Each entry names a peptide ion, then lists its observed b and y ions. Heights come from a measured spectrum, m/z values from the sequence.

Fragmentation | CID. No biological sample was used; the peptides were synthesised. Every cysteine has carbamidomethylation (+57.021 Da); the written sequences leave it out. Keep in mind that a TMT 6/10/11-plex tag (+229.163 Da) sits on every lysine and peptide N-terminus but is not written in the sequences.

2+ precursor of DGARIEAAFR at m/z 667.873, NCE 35
345.197 10 b1
393.224 1 y3
436.245 1 b6^2
464.262 24 y4
471.764 1 b7^2
495.778 100 y9^2
507.283 1 b8^2
580.817 6 b9^2
593.304 3 y5
629.357 15 b4
706.388 6 y6
742.441 1 b5
871.484 15 b6
942.521 1 b7
990.548 9 y9
1013.558 1 b8
1160.626 10 b9

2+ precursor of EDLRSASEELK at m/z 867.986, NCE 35
359.213 3 b1
376.276 8 y1
474.240 16 b2
489.360 12 y2
559.288 1 b8^2
574.827 2 y8^2
587.324 1 b3
618.402 8 y3
623.809 3 b9^2
631.369 100 y9^2
680.351 6 b10^2
688.883 15 y10^2
743.425 8 b4
747.445 2 y4
830.457 1 b5
834.477 14 y5
901.494 2 b6
905.514 4 y6
988.526 1 b7
992.546 10 y7
1117.569 8 b8
1246.611 11 b9
1261.731 16 y9
1359.695 6 b10
1376.758 2 y10

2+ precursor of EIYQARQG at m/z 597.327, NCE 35
204.098 3 y2
360.199 3 y3
418.225 2 y7^2
431.236 6 y4
472.297 50 b2
495.782 100 b6^2
559.295 24 y5
635.360 20 b3
722.358 48 y6
763.419 38 b4
834.456 29 b5
835.442 9 y7
990.557 1 b6

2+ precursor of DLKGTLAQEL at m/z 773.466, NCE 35
345.197 9 b1
487.308 10 b5^2
543.850 16 b6^2
579.368 24 b7^2
643.398 69 b8^2
707.919 100 b9^2
815.539 5 b3
872.561 1 b4
973.608 2 b5
1086.692 6 b6
1088.651 3 y8
1157.729 9 b7
1201.735 9 y9
1285.788 2 b8

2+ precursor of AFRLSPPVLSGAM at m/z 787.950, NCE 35
301.207 11 b1
365.149 1 y4
448.276 1 b2
451.276 4 b6^2
478.233 4 y5
499.803 8 b7^2
549.337 26 b8^2
577.301 2 y6
604.377 4 b3
605.879 46 b9^2
637.850 5 y12^2
649.395 62 b10^2
674.354 35 y7
677.906 81 b11^2
713.424 100 b12^2
717.461 5 b4
771.407 47 y8
804.493 16 b5
901.546 5 b6
1097.667 17 b8
1210.751 19 b9
1274.693 21 y12
1297.783 6 b10
1354.804 4 b11
1425.842 2 b12

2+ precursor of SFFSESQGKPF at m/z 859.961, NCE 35
317.202 3 b1
464.271 5 b2
611.339 5 b3
677.418 7 y4
698.371 4 b4
728.895 100 b9^2
777.422 3 b10^2
805.477 2 y5
827.414 10 b5
892.509 9 y6
914.446 3 b6
1021.552 3 y7
1042.504 4 b7
1099.526 3 b8
1108.584 7 y8
1255.652 4 y9
1402.720 3 y10
1456.784 2 b9

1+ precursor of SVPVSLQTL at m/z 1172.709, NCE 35
416.271 40 b2
513.323 4 b3
561.324 2 y5
612.392 39 b4
699.424 40 b5
757.445 53 y7
812.508 53 b6
856.514 10 y8
940.567 100 b7
1041.614 72 b8

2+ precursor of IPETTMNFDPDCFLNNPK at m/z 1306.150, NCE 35
376.276 2 y1
473.328 25 y2
569.350 6 b3
587.371 6 y3
670.397 3 b4
701.414 9 y4
771.445 5 b5
814.498 6 y5
902.485 7 b6
961.567 5 y6
1016.528 10 b7
1121.598 35 y7
1135.027 6 y17^2
1163.597 10 b8
1236.624 3 y8
1278.624 84 b9
1333.677 100 y9
1375.677 1 b10
1448.704 13 y10
1490.703 17 b11
1595.773 6 y11
1650.734 1 b12
1709.815 6 y12
1797.802 4 b13
1840.856 3 y13
1910.887 3 b14
1941.904 2 y14

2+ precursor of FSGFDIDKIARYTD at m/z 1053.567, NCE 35
377.239 3 b1
464.271 4 b2
521.292 3 b3
548.322 7 y7^2
554.257 2 y4
605.835 1 y8^2
625.294 9 y5
668.361 4 b4
684.882 5 b8^2
719.891 5 y10^2
738.378 6 y6
741.424 7 b9^2
776.942 3 b10^2
783.387 65 b5
793.425 1 y11^2
821.936 4 y12^2
854.993 22 b11^2
865.452 9 y13^2
896.472 9 b6
936.525 13 b12^2
987.048 45 b13^2
1011.498 100 b7
1095.636 64 y7
1210.663 7 y8
1323.747 45 y9
1368.756 2 b8
1438.774 4 y10
1481.840 5 b9
1552.878 3 b10
1585.842 2 y11
1642.864 4 y12
1729.896 4 y13

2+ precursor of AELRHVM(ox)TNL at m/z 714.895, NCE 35
246.145 2 y2
301.207 21 b1
347.193 5 y3
418.751 14 b5^2
430.250 98 b2
468.285 56 b6^2
494.228 9 y4
541.803 23 b7^2
543.334 26 b3
564.795 2 y9^2
592.326 21 b8^2
593.296 16 y5
649.348 100 b9^2
699.435 49 b4
730.355 19 y6
836.494 19 b5
886.456 14 y7
935.562 70 b6
999.540 63 y8
1082.598 5 b7
1128.583 16 y9